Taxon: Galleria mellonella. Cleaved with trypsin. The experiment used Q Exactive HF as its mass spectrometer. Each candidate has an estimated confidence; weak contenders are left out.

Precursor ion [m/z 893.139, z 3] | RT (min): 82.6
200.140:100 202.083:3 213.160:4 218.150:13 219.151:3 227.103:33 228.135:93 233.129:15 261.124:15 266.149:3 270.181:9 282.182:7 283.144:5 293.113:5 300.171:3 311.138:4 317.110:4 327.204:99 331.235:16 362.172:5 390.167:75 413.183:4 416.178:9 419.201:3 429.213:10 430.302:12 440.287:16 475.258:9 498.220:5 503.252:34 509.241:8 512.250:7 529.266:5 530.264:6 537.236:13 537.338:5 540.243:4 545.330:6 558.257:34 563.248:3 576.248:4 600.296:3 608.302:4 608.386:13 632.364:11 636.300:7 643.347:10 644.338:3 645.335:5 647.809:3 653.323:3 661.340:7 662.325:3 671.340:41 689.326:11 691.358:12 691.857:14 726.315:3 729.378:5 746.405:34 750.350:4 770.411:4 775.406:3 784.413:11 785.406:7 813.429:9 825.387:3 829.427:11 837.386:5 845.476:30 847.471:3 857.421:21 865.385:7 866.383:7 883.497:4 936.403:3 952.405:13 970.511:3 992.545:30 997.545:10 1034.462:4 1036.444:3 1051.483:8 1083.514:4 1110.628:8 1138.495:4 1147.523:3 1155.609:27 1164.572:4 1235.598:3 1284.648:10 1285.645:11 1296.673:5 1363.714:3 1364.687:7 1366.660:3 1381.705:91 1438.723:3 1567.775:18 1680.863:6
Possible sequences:
1) [+57.0215]-GIVLPAPYEIWPEYFVNSDVLAK: more likely than not, 75%
2) none of these: less likely, 25%
Measured neutral mass: 2676.395 Da
Peaks accounted for: 200.140 a2 | 202.083 int(NS) | 213.160 int(IV) | 218.150 y2 | 219.151 y2 13C | 227.103 int(PE) | 228.135 b2 | 233.129 int(PY-CO) | 261.124 int(PY) | 266.149 int(PAP) | 282.182 int(LPA) | 283.144 int(YF-CO) | 293.113 int(YE) | 300.171 int(IW) | 311.138 int(YF) | 317.110 int(NSD) | 327.204 b3 | 331.235 y3 | 390.167 int(PYE) | 413.183 int(WPE) | 416.178 int(VNSD) | 429.213 int(EIW) | 430.302 y4 | 440.287 b4 | 503.252 int(PYEI) | 537.236 int(PEYF) | 537.338 b5 | 545.330 y5 | 558.257 int(PAPYE) | 576.248 int(WPEY) | 608.386 b6 | 632.364 y6 | 636.300 int(PEYFV) | 671.340 int(PAPYEI) | 689.326 int(PYEIW) | 691.358 y12 2+ | 691.857 y12 2+ 13C | 729.378 y7-NH3 | 746.405 y7 | 750.350 int(PEYFVN) | 845.476 y8 | 992.545 y9 | 997.545 b9 | 1110.628 b10 | 1155.609 y10 | 1284.648 y11 | 1285.645 y11 13C | 1364.687 y12-NH3 | 1381.705 y12 | 1567.775 y13 | 1680.863 y14